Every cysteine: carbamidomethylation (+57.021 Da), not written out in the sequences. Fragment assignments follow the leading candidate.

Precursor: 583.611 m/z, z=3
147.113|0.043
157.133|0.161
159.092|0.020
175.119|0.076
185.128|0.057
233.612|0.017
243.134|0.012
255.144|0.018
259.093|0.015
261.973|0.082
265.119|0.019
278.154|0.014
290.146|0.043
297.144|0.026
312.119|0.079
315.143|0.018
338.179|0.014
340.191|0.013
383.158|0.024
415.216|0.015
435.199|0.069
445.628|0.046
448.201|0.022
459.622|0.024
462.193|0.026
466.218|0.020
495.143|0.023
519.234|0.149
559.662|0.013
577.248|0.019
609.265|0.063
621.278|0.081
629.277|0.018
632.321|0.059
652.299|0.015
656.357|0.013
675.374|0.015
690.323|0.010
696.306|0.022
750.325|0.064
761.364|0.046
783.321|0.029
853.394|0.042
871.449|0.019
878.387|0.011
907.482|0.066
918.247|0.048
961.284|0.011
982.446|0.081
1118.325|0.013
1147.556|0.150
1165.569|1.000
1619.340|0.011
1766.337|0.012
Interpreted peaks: {"147.113": "y(1)", "278.154": "y(2)", "415.216": "y(3)", "656.357": "y(5)", "871.449": "y(7)", "435.199": "b(3)", "621.278": "b(4)", "750.325": "b(5)", "878.387": "b(6)", "159.092": "imm W"}
Candidate: RYN[Deamidated]WEQSQLQHMK
Reliability: 0.90
Other contenders: -
Elemental formula: C76H113N23O23S; Intensity explained: 11%; Precursor neutral mass: 1747.811 Da; Order not shown by the fragments: R1-N3, S7-Q8, L9-Q10

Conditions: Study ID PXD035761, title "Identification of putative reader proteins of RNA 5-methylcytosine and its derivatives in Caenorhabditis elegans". Sample from Caenorhabditis elegans. Sample conditions: material: whole worm lysate, RNA bait pulldown; time: gravid adult; medium: NGM plates with E. coli HB101. For digestion, trypsin was used. The experiment used Q Exactive as its mass spectrometer. Fragment m/z values are singly charged equivalents where a charge could be assigned, and as recorded otherwise.